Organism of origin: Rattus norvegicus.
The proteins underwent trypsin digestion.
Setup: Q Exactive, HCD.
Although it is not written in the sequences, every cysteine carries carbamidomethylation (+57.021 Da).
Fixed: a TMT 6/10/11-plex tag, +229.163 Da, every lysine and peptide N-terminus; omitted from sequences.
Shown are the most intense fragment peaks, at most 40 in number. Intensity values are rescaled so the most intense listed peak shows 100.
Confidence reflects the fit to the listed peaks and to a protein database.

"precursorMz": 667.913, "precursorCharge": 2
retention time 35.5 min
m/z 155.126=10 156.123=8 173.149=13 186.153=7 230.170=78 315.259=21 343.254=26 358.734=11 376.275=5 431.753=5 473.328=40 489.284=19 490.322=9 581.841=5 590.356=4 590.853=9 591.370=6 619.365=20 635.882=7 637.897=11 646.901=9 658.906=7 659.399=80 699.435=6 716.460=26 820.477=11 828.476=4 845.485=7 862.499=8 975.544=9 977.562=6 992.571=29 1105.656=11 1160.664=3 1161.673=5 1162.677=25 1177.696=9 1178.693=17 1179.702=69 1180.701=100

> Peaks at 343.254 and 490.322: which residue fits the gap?
gap=147.068; residue=phenylalanine (F); residue mass=147.068

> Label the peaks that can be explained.
230.17 is tag ion | 315.26 is a1 | 343.25 is b1 | 358.73 is y4²⁺ | 376.28 is y1 | 431.75 is b5²⁺ | 473.33 is y2 | 490.32 is b2 | 591.37 is a3 | 619.37 is b3 | 658.91 is precursor-H2O²⁺ | 659.40 is precursor-NH3²⁺ | 699.44 is y4-NH3 | 716.46 is y4 | 828.48 is y5-NH3 | 862.50 is b5 | 975.54 is y6-NH3 | 992.57 is y6

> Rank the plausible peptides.
  IFESRPK (near certain)

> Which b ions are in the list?
b1, b2, b3 and b5.

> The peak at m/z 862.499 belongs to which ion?
m/z 862.499 = b5; the first 5 residues (IFESR), charge 1+.